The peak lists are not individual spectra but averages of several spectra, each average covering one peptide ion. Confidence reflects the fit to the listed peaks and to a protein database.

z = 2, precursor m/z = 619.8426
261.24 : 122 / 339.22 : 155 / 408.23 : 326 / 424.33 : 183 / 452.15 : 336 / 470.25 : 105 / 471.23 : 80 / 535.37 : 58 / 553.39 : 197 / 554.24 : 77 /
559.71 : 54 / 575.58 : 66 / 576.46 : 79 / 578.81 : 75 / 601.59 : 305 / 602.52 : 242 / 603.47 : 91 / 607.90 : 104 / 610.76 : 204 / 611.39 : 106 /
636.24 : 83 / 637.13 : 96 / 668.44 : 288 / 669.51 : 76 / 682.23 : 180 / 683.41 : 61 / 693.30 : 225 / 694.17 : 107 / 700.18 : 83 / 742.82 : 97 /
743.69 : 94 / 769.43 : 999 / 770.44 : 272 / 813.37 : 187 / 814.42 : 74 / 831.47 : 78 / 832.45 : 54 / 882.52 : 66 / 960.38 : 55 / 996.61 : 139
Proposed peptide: ELNITFIFNK
Confidence: almost certain, 99%
Modified residues: none; Chemical formula: C59H91N13O16; Bonds covered: 6 of 9; Stretches of unproven order: E1-L2, F6-I7, N9-K10
Interpreted peaks: y_6 = 769.43, b_4-H2O = 452.15, y_3 = 408.23, y_5 = 668.44, y_6 iso1 = 770.44, precursor-H2O^2 = 610.76, b_5-H2O = 553.39, b_3-H2O = 339.22, y_8 = 996.61, y_2 = 261.24, b_4 = 470.25, b_7 = 831.47, y_5 iso1 = 669.51, y_7 = 882.52, b_7 iso1 = 832.45

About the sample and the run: Organism: Plasmodium falciparum. These are CID spectra. Fragments were measured at unit resolution, so match them within 0.5 m/z.